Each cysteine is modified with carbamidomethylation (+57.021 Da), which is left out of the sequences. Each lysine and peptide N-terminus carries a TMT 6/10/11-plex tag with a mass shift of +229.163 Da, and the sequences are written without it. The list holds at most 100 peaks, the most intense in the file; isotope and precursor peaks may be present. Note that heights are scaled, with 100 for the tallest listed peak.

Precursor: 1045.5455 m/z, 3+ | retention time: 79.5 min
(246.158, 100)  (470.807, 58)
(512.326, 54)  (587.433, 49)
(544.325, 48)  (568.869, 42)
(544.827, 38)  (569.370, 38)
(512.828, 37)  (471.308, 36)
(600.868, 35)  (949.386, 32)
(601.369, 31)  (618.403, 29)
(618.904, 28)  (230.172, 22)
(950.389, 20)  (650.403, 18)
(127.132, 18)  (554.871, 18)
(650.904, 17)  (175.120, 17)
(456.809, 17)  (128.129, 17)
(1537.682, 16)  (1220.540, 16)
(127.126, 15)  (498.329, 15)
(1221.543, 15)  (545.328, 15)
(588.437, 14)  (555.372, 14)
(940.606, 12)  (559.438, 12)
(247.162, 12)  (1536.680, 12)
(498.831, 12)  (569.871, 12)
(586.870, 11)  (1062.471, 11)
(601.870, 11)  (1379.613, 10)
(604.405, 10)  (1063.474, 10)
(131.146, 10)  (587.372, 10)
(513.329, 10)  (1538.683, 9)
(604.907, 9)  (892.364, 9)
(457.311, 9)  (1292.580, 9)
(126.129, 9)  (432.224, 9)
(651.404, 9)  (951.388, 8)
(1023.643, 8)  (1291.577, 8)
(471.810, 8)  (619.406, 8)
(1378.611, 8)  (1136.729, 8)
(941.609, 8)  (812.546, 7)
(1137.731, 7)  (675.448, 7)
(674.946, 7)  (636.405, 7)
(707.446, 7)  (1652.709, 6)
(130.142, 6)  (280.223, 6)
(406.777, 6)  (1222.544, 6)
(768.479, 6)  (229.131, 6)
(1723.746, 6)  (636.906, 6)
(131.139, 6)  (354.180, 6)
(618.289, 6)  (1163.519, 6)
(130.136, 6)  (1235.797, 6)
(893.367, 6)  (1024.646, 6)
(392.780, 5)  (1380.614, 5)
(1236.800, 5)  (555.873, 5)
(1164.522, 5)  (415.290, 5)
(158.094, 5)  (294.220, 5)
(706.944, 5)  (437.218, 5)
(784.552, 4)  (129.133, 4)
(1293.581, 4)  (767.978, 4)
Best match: KPGAQM[Oxidation]LVLADGTSAGTIGGGCGEADAR - confident
Mods: oxidation on M6
Molecular formula: C124[13C]8H222N36[15N]2O45S2
Theoretical neutral mass: 3133.5902 Da
Backbone bonds with an ion: 19 of 27
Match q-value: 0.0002
Protein: Xanthine dehydrogenase (Dhaf_3138, B8G0A0)
Species: Desulfitobacterium hafniense
Order taken from the database: P2-A4, A10-D11, G12-T13, G20-C22, G23-E24, A25-D26
Fragment annotation:
126.129,reporter ion
127.126,reporter ion
127.132,reporter ion
128.129,reporter ion
129.133,reporter ion
130.136,reporter ion
130.142,reporter ion
131.139,reporter ion
131.146,reporter ion
158.094,y1-NH3
175.120,y1
229.131,y2-NH3
230.172,cleaved tag
246.158,y2
247.162,y2 13C
294.220,b1²⁺
354.180,internal PGAQ
406.777,b4²⁺
432.224,y4
470.807,b5²⁺
471.308,b5²⁺ 13C
471.810,b5²⁺ 13C2
544.325,b6²⁺
544.827,b6²⁺ 13C
545.328,b6²⁺ 13C2
559.438,a1
587.433,b1
588.437,b1 13C
600.868,b7²⁺
601.369,b7²⁺ 13C
601.870,b7²⁺ 13C2
618.289,y6
650.403,b8²⁺
650.904,b8²⁺ 13C
651.404,b8²⁺ 13C2
706.944,b9²⁺
707.446,b9²⁺ 13C
784.552,a4
812.546,b4
892.364,y9
893.367,y9 13C
940.606,b5
941.609,b5 13C
949.386,y10
950.389,y10 13C
951.388,y10 13C2
1023.643,b6-CH4SO
1024.646,b6-CH4SO 13C
1062.471,y11
1063.474,y11 13C
1136.729,b7-CH4SO
1137.731,b7-CH4SO 13C
1163.519,y12
1164.522,y12 13C
1220.540,y13
1221.543,y13 13C
1222.544,y13 13C2
1235.797,b8-CH4SO
1236.800,b8-CH4SO 13C
1291.577,y14
1292.580,y14 13C
1293.581,y14 13C2
1378.611,y15
1379.613,y15 13C
1380.614,y15 13C2
1536.680,y17
1537.682,y17 13C
1538.683,y17 13C2

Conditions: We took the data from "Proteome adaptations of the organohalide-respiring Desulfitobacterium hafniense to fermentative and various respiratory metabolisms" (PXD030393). The sample was taken from Desulfitobacterium hafniense DCB-2. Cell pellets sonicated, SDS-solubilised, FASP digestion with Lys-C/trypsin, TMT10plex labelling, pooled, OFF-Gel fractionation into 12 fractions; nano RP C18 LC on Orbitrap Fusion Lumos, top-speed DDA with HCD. Recorded for this sample: strain: DCB-2; material: cells; extract: OFF-Gel peptide fraction; fraction: 02. Digestion was done with trypsin. Spectra were recorded on Orbitrap Fusion Lumos using HCD fragmentation.